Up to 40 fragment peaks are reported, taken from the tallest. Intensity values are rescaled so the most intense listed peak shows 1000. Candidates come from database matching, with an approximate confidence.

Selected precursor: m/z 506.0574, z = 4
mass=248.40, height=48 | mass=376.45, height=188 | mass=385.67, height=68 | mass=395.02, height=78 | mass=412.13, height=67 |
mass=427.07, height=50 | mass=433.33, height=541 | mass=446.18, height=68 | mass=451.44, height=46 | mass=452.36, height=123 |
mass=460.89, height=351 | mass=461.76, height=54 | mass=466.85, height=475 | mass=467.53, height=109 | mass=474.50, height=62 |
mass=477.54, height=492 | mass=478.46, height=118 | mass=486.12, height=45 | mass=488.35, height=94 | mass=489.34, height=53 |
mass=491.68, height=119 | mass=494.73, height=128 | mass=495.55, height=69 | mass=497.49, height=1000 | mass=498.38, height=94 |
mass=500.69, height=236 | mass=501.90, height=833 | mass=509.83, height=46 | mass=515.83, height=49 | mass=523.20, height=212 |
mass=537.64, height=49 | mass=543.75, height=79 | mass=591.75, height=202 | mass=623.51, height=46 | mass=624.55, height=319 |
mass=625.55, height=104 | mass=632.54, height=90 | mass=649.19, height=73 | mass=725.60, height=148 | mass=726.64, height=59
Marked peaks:
376.45	y1
433.33	b8^3
466.85	b9^3
477.54	y2
478.46	y2 isotope
494.73	b5^2
501.90	prec-H2O^4
523.20	b6^2
591.75	b7^2
624.55	y3
625.55	y3 isotope
649.19	b8^2
725.60	y4
726.64	y4 isotope
Match: (+229.16)-K(+229.16)STLVGHDTFTK(+229.16)
How sure: confident, 99%
PTMs: a TMT 6/10/11-plex tag on the N-terminus, a TMT 6/10/11-plex tag on K1 and a TMT 6/10/11-plex tag on K12; Molecular formula: C83[13C]12H156N19[15N]3O25; Error: +3.9 ppm; Explained intensity: 55%; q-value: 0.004; Protein match: Streptavidin (P22629); Taxon: Streptomyces avidinii

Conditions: The biological source of the sample is Mus musculus. Recorded for this sample: strain: CL4 TCR transgenic BALB/c; material: CD8+ cytotoxic T cells; medium: IL-2 medium; extract: streptavidin pull-down of APEX2 biotinylated proteins. The sample was digested using trypsin. Acquired on Orbitrap Fusion with CID. Expect fragment mass errors of up to 0.5 m/z.